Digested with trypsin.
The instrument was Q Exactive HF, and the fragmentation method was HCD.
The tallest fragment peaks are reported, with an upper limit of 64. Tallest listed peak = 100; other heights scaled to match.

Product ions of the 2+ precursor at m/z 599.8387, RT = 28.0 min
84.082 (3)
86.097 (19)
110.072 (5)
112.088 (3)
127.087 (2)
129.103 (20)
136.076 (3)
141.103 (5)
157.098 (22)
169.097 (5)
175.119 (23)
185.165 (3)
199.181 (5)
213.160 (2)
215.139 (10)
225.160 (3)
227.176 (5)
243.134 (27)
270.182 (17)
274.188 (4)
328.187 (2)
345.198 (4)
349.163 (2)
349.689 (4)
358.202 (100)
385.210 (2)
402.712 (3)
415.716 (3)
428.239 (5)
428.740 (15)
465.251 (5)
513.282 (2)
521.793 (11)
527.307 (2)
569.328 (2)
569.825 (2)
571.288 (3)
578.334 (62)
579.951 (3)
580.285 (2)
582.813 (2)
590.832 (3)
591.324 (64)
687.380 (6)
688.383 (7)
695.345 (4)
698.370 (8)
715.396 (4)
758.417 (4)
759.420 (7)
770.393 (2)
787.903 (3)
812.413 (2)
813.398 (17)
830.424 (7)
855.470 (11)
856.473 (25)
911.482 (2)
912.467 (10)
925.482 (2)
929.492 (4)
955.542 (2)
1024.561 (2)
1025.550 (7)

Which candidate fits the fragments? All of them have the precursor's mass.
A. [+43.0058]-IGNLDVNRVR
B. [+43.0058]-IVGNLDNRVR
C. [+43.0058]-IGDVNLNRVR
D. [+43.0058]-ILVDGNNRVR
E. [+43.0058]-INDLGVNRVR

D; [+43.0058]-ILVDGNNRVR. Matched ions (b and y): 7 for A, 6 for B, 6 for C, 13 for D and 6 for E.

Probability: 85%
Peak assignments: 358.202 (y6^2) | 591.324 (prec-17^2) | 175.119 (y1) | 157.098 (b1) | 129.103 (a1) | 86.097 (imm L/I) | 270.182 (b2) | 813.398 (y7-17) | 521.793 (y9^2) | 912.467 (y8-17) | 698.370 (y6-17) | 1025.550 (y9-17) | 830.424 (y7) | 465.251 (y8^2) | 715.396 (y6) | 274.188 (y2) | 929.492 (y8) | 349.689 (y6-17^2) | 185.165 (internal LV-28) | 590.832 (prec-18^2) | 112.088 (imm R-17) | 415.716 (y7^2) | 911.482 (y8-18) | 527.307 (y4-17) | 925.482 (b8) | 213.160 (internal LV) | 1024.561 (b9) | 385.210 (internal LVDG) | 328.187 (internal LVD) | 513.282 (y9-17^2) | 812.413 (y7-18)